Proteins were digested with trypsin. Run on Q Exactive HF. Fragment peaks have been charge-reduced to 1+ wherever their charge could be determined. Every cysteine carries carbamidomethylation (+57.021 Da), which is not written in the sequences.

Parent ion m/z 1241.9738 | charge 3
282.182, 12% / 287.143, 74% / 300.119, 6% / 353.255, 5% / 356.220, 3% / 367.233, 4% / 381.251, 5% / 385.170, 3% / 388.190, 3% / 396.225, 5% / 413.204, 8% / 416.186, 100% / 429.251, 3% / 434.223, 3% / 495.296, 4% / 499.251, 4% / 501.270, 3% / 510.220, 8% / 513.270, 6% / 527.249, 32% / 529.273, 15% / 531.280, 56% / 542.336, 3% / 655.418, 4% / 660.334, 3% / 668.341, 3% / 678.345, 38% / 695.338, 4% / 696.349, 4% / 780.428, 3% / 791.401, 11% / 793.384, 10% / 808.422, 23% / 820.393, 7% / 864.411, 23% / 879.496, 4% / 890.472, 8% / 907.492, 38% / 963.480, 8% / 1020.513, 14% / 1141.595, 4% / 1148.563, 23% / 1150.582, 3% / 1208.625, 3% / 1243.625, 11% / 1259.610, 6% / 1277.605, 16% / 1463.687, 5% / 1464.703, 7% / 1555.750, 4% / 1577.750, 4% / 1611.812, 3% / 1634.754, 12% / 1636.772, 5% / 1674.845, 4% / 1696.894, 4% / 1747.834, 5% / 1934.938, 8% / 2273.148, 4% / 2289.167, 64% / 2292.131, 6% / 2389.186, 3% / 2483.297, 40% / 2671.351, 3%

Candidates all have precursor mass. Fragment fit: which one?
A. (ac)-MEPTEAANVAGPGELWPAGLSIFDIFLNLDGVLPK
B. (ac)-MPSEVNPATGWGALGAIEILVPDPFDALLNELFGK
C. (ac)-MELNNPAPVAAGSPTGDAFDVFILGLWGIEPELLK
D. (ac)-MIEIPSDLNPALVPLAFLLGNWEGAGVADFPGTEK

D ((ac)-MIEIPSDLNPALVPLAFLLGNWEGAGVADFPGTEK). Matches among the b and y ions: 0 for A, 1 for B, 1 for C and 17 for D.

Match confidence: very strong
Matched peaks: int(PAL) = 282.18; b2 = 287.14; int(PSD) = 300.12; int(IEI) = 356.22; int(PALV) = 381.25; a3 = 388.19; int(LNPA) = 396.23; int(IPSD) = 413.20; b3 = 416.19; int(PLAF) = 429.25; y4 = 434.22; y5-H2O = 513.27; int(PSDLN) = 527.25; b4 = 529.27; y5 = 531.28; int(PLAFL) = 542.34; int(PLAFLL) = 655.42; y6-H2O = 660.33; y6 = 678.35; b6-H2O = 695.34; y7 = 793.38; y8 = 864.41; y9 = 963.48; y10 = 1020.51; y12 = 1148.56; y13-H2O = 1259.61; y13 = 1277.61; y14 = 1463.69; y14 isotope = 1464.70; y15 = 1577.75; y16 = 1634.75; y17 = 1747.83; y22 = 2289.17; y24-H2O = 2483.30